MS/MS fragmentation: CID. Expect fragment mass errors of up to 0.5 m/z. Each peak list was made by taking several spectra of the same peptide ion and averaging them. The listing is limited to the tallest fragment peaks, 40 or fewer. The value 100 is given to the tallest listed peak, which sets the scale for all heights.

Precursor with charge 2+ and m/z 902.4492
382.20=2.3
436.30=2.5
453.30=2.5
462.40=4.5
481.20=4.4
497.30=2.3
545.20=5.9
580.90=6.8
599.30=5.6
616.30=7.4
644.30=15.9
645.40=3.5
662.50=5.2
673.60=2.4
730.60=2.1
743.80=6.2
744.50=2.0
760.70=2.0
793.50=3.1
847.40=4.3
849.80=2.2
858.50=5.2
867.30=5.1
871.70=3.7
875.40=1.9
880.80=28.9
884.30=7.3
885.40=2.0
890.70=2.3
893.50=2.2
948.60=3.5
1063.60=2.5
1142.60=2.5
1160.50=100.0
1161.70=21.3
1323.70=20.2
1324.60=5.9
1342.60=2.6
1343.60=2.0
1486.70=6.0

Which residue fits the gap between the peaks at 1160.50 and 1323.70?
Delta = 163.20; match: tyrosine (Y) (residue mass 163.06).

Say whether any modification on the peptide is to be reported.
Negative.

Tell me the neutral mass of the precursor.
1802.884 Da [(m/z − 1.00728) × 2].

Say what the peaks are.
y4: 462.40
y8: 847.40
y9: 948.60
y10: 1063.60
y11: 1160.50
y11^2+: 580.90
y12: 1323.70
y12^2+: 662.50
y13: 1486.70
y13^2+: 743.80
y14^2+: 793.50
b4: 481.20
b5: 644.30
b12: 1342.60
y11-H2O: 1142.60
a4: 453.30
a5: 616.30
precursor-H2O^2+: 893.50
b5 13C: 645.40
y11 13C: 1161.70
b12 13C: 1343.60

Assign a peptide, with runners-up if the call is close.
FAVYYPDTSNALSSLR
P(correct): 0.99

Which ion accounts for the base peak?
Peak m/z 1160.50 -> y11: the last 11 residues (PDTSNALSSLR), charge 1+.

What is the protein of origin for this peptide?
Probable circularly permuted 1,3-beta-glucanase P23A10.11c YJL171C (SPBP23A10.11c, Q9P7X4), residues 95 to 110.

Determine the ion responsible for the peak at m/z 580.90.
The ion observed at m/z 580.90 is y11^2+. It represents the last 11 residues (PDTSNALSSLR), charge 2+.